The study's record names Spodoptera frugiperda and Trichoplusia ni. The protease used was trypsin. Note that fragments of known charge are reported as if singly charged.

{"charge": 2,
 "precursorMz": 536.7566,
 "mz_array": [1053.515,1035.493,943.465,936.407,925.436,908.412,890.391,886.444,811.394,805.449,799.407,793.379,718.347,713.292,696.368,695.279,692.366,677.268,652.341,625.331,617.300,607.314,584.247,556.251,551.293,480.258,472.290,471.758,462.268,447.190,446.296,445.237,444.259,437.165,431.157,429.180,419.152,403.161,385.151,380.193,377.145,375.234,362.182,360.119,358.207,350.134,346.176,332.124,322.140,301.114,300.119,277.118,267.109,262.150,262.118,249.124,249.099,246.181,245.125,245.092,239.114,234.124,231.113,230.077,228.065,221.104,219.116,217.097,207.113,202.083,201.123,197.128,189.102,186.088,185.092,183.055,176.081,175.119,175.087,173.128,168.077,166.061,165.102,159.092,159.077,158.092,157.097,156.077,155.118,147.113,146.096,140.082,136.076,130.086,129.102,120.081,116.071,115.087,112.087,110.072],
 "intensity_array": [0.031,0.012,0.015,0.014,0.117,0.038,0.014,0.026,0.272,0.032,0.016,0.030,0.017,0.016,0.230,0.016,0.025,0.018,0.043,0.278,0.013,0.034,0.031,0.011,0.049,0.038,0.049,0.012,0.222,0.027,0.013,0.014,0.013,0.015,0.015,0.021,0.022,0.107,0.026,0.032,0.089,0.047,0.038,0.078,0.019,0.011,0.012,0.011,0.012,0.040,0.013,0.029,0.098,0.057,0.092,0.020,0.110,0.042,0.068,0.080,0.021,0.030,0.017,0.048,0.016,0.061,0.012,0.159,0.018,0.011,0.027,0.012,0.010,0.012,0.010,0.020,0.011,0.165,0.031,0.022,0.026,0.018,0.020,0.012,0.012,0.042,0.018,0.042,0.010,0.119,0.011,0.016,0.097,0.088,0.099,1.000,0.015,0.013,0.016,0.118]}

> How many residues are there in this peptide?
It has 9 residues.

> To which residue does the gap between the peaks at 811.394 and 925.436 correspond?
With a residue mass of 114.043, asparagine (N) matches the gap of 114.042.

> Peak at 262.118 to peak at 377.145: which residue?
The gap is 115.027, which matches aspartate (D), residue mass 115.027.

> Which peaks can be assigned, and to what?
175.12 -> y1 +R, 262.15 -> y2 +S, 375.23 -> y3 +I, 462.27 -> y4 +S, 625.33 -> y5 +Y, 696.37 -> y6 +A, 811.39 -> y7 +D, 925.44 -> y8 +N, 262.12 -> b2 +FN, 377.15 -> b3 +D, 158.09 -> y1-NH3, 245.13 -> y2-NH3, 358.21 -> y3-NH3, 444.26 -> y4-H2O, 445.24 -> y4-NH3, 607.31 -> y5-H2O, 793.38 -> y7-H2O, 908.41 -> y8-NH3, 245.09 -> b2-NH3, 360.12 -> b3-NH3, 431.16 -> b4-NH3, 234.12 -> a2, 173.13 -> internal SI-CO, 201.12 -> internal SI, 202.08 -> internal ND-CO, 230.08 -> internal ND, 301.11 -> internal NDA, 322.14 -> internal AYS, 350.13 -> internal DAY, 437.17 -> internal DAYS, 112.09 -> imm R-NH3, 120.08 -> imm F, 136.08 -> imm Y

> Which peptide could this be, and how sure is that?
FNDAYSISR, 0.99

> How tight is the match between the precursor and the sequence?
Compared with the calculated m/z (536.7565), the error amounts to +0.1 ppm.

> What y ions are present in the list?
y1, y2, y3, y4, y5, y6, y7 and y8.

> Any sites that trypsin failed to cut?
Zero missed sites.